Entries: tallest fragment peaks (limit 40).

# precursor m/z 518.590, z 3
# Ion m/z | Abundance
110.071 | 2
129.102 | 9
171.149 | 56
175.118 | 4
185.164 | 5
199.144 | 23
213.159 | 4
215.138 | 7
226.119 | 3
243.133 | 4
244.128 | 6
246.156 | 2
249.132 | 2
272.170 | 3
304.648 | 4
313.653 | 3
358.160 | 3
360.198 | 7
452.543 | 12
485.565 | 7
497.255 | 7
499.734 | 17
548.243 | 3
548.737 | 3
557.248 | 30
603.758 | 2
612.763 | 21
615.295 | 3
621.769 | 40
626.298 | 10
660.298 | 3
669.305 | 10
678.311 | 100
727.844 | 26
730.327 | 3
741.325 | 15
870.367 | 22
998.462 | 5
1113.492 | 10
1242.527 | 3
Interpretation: VVLEDKEDEHNAR
Confidence in the match: high, 99%
Molecular formula: C64H104N20O25
Protein's organism: Homo sapiens
Measured neutral mass: 1552.748 Da
Residues the ladder does not order: none
Ions assigned:
- y1, 175.118
- y2, 246.156
- y3, 360.198
- y4, 497.255
- y4²⁺, 249.132
- y5, 626.298
- y5²⁺, 313.653
- y6, 741.325
- y7, 870.367
- y8, 998.462
- y8²⁺, 499.734
- y9, 1113.492
- y9²⁺, 557.248
- y10, 1242.527
- y10²⁺, 621.769
- y11²⁺, 678.311
- y11³⁺, 452.543
- y12²⁺, 727.844
- y12³⁺, 485.565
- b2, 199.144
- y5-H2O²⁺, 304.648
- y9-H2O²⁺, 548.243
- y9-NH3²⁺, 548.737
- y10-H2O²⁺, 612.763
- y11-H2O²⁺, 669.305
- a2, 171.149
- internal VL-CO, 185.164
- internal VL, 213.159
- internal LE-CO, 215.138
- internal LE, 243.133
- internal DK, 244.128
- internal LED, 358.160
- Imm-H, 110.071

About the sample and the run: Sample origin: Homo sapiens. Ion dissociation was performed by HCD.